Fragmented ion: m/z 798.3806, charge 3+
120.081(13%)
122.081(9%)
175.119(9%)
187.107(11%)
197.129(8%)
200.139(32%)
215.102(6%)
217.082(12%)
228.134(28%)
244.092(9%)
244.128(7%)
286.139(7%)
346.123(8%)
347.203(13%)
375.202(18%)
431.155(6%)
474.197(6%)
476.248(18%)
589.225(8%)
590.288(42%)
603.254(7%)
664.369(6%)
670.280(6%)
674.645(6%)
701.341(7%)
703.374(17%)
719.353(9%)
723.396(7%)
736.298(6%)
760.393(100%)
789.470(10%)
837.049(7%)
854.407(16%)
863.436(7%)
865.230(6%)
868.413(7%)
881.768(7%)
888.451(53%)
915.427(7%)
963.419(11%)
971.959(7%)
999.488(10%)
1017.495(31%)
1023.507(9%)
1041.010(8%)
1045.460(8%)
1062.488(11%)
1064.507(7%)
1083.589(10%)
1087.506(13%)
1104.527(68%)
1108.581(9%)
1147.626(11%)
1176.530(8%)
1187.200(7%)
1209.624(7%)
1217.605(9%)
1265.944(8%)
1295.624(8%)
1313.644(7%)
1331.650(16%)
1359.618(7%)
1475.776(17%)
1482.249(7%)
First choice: NLFTGWEDVNLSEQGINEATR
Confidence: 99%
Modifications: none
Calculated mass: 2392.1295 Da
Error: -4.0 ppm
Source protein: 2,3-bisphosphoglycerate-dependent phosphoglycerate mutase (gpmA, P65708)
Order not shown by the fragments: N1-L2, G5-W6, E7-D8, N17-E18, A19-T20
Fragment annotation:
175.119	y1
347.203	y3
590.288	y5
703.374	y6
760.393	y7
888.451	y8
1017.495	y9
1104.527	y10
1217.605	y11
1331.650	y12
228.134	b2
375.202	b3
476.248	b4
719.353	b6
963.419	b8
1062.488	b9
1176.530	b10
999.488	y9-H2O
1087.506	y10-NH3
1313.644	y12-H2O
701.341	b6-H2O
1045.460	b9-NH3
1359.618	b12-NH3
200.139	a2
187.107	DV-CO internal
215.102	DV internal
217.082	SE internal
244.092	NE internal
431.155	WED internal
474.197	TGWE internal
120.081	imm. F

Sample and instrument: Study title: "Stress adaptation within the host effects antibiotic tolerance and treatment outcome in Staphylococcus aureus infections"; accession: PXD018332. The sample analysed here came from Staphylococcus aureus. Insoluble protein fraction digested with trypsin by microwave-assisted digestion (60°C, 30 min), dried, dissolved in 0.1% formic acid; nanoAcquity UPLC coupled to Q Exactive, HCD fragmentation. The sample: extract: insoluble protein fraction, trypsin digest. Peptides were produced with trypsin as the protease. MS/MS acquired on Q Exactive.